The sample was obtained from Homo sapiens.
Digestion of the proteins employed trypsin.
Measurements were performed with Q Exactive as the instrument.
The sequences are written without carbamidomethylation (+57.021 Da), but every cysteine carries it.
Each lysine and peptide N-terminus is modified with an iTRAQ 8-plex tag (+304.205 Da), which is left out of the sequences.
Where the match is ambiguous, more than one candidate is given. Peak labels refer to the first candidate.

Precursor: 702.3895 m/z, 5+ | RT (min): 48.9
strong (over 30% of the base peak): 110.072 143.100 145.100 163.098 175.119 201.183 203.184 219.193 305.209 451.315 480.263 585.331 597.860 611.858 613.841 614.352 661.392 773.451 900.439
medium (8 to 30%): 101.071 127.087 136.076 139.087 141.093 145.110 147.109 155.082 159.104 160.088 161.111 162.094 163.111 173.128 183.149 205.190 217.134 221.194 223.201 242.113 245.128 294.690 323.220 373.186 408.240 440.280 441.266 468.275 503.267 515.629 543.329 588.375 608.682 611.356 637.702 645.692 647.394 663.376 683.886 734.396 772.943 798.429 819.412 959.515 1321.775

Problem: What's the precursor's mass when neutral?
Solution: By the relation M = (m/z − 1.00728) × 5, M is 3506.911 Da.

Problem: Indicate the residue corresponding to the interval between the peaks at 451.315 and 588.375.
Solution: Gap 137.060: histidine (H), residue mass 137.059.

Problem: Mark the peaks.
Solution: 101.071 (imm(Q)) | 110.072 (imm(H)) | 127.087 (int PG-CO) | 136.076 (imm(Y)) | 155.082 (int PG) | 217.134 (int PF-CO) | 242.113 (int PGS) | 245.128 (int PF) | 294.690 (y2++) | 305.209 (intact tag) | 373.186 (int PFQ) | 408.240 (b5+++) | 440.280 (a1+) | 441.266 (b6+++) | 451.315 (y1+) | 468.275 (b1+) | 480.263 (y7++) | 543.329 (b4++) | 585.331 (y9++) | 588.375 (y2+) | 611.858 (b5++) | 613.841 (y10++) | 645.692 (b12+++) | 661.392 (b6++) | 663.376 (y11++) | 772.943 (b9-H2O++) | 773.451 (y5+) | 959.515 (y7+) | 1321.775 (b6+)

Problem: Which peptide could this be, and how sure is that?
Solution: YKGQHVPGSPFQFTVGPLGEGGAHK
Assignment confidence: secure

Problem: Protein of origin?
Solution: Filamin-A (FLNA, P21333), residues 2216 to 2240.

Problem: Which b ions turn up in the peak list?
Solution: b1, b4, b5, b6 and b12.

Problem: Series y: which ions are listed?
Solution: y1, y2, y5, y7, y9, y10 and y11.

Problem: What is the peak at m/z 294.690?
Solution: The annotation at m/z 294.690 is y2++, which stands for the last 2 residues (HK), charge 2+.